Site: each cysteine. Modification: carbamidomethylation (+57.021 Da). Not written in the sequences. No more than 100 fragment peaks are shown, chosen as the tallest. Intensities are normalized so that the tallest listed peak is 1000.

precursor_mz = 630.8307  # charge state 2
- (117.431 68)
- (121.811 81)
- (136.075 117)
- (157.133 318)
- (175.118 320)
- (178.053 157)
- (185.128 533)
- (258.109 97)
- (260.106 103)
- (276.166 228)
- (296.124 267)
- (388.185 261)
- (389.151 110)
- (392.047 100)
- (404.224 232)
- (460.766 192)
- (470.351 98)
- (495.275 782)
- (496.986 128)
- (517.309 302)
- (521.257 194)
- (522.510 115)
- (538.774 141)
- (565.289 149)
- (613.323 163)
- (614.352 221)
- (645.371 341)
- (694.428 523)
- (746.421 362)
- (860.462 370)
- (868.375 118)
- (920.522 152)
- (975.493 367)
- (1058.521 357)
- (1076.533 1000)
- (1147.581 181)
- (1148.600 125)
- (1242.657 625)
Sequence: LATDNTQLQTR [99%]
Modified residues: none
Precursor mass error: -0.1 ppm
Share of listed intensity explained: 52%
Bond coverage: 10 of 10
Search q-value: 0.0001
Organism: Mus musculus
Precursor neutral mass: 1259.647 Da
Residues whose order the peaks leave open: none
Matched peaks:
m/z 175.12: y1+
m/z 276.17: y2+
m/z 404.22: y3+
m/z 517.31: y4+
m/z 645.37: y5+
m/z 746.42: y6+
m/z 860.46: y7+
m/z 975.49: y8+
m/z 1076.53: y9+
m/z 538.77: y9++
m/z 1147.58: y10+
m/z 185.13: b2+
m/z 1058.52: y9-H2O+
m/z 565.29: y10-H2O++
m/z 157.13: a2+

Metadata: The sample derives from Mus musculus. Sample details: strain: GC-1 spermatogonial cell line; material: cell lysate; genotype: Flag-SENP8 overexpression; extract: anti-Flag immunoprecipitation, in-gel digest. The proteins were cleaved with trypsin. The mass spectrometer was Orbitrap Fusion Lumos. Fragment m/z values are singly charged equivalents where a charge could be assigned, and as recorded otherwise.